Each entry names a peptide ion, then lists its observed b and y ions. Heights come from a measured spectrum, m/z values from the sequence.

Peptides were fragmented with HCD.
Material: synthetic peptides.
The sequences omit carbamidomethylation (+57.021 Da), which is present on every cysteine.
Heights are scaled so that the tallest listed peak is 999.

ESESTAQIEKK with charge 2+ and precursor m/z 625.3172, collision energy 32
147.113 383 y1
217.082 168 b2
275.208 475 y2
346.124 126 b3
404.250 351 y3
452.759 155 y8²⁺
517.334 147 y4
560.796 259 y10²⁺
716.430 789 y6
817.478 597 y7
904.510 999 y8
1033.552 160 y9

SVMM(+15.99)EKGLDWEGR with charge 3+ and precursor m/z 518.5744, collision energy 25
175.119 61 y1
187.108 190 b2
232.140 42 y2
274.135 16 y4²⁺
318.148 20 b3
331.648 15 y5²⁺
361.183 50 y3
480.749 24 y8²⁺
504.230 20 b9²⁺
545.270 41 y9²⁺
547.262 65 y4
618.788 199 y10²⁺
662.289 62 y5
684.308 999 y11²⁺
733.842 28 y12²⁺
779.343 23 b7
832.395 34 y7
1007.454 11 b9

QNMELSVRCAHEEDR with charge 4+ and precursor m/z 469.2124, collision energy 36
175.119 999 y1
290.146 686 y2
343.149 47 y5²⁺
419.188 200 y3
420.191 131 y10³⁺
457.886 159 y11³⁺
536.733 98 y8²⁺
548.231 403 y4
586.267 179 y9²⁺
629.783 374 y10²⁺
685.290 99 y5
686.325 313 y11²⁺
750.847 141 y12²⁺
756.327 38 y6
916.358 46 y7

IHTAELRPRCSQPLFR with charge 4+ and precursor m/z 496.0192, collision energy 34
175.119 94 y1
251.150 159 b2
266.666 22 y4²⁺
322.187 16 y2
435.271 16 y3
477.266 362 y11³⁺
483.918 9 b12³⁺
516.268 11 b13³⁺
520.281 8 y12³⁺
532.324 109 y4
543.960 115 y13³⁺
552.278 19 b5
577.642 999 y14³⁺
580.803 74 y9²⁺
602.986 8 b15³⁺
623.328 313 y15³⁺
660.383 9 y5
715.396 22 y11²⁺
725.373 20 b12²⁺
747.415 19 y6
779.917 8 y12²⁺
815.436 18 y13²⁺
865.960 14 y14²⁺

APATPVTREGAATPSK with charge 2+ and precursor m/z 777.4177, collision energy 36
147.113 241 y1
169.097 421 b2
234.145 308 y2
240.134 257 b3
331.198 999 y3
341.182 162 b4
432.245 58 y4
526.280 52 b11²⁺
607.330 221 y12²⁺
657.854 198 y13²⁺
741.899 150 y15²⁺
1017.532 139 y10
1051.553 70 b11
1122.590 77 b12
1213.654 998 y12
1223.638 353 b13
1314.701 71 y13
1385.738 184 y14

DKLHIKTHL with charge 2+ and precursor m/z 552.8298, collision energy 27
132.102 170 y1
244.129 176 b2
269.161 222 y2
357.213 195 b3
370.208 138 y3
374.727 143 y6²⁺
431.269 274 y7²⁺
487.283 999 b8²⁺
494.272 186 b4
495.316 519 y8²⁺
498.303 167 y4
607.356 178 b5
611.388 295 y5
735.451 101 b6
748.446 498 y6
861.531 251 y7

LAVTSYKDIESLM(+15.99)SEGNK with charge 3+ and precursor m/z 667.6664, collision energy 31
147.113 115 y1
185.128 999 b2
261.156 78 y2
284.197 120 b3
318.177 269 y3
341.147 54 y6²⁺
385.245 60 b4
397.689 46 y7²⁺
441.205 16 y8²⁺
447.220 87 y4
534.252 360 y5
604.314 27 b11²⁺
635.340 18 b6
681.287 371 y6
683.830 168 y12²⁺
765.361 103 y13²⁺
794.371 113 y7
808.877 232 y14²⁺
859.401 425 y15²⁺
878.462 226 b8
881.403 299 y8
908.935 413 y16²⁺
944.454 178 y17²⁺
991.546 51 b9
1010.446 202 y9
1120.589 46 b10
1123.530 81 y10
1238.557 158 y11
1366.652 46 y12

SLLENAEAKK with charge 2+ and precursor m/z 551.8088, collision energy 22
147.113 125 y1
201.123 543 b2
275.208 42 y2
314.207 197 b3
346.245 114 y3
395.209 19 y7²⁺
443.250 109 b4
451.751 999 y8²⁺
475.287 47 y4
508.293 130 y9²⁺
546.325 63 y5
557.293 21 b5
628.330 25 b6
660.367 250 y6
757.373 44 b7
789.410 407 y7
902.494 501 y8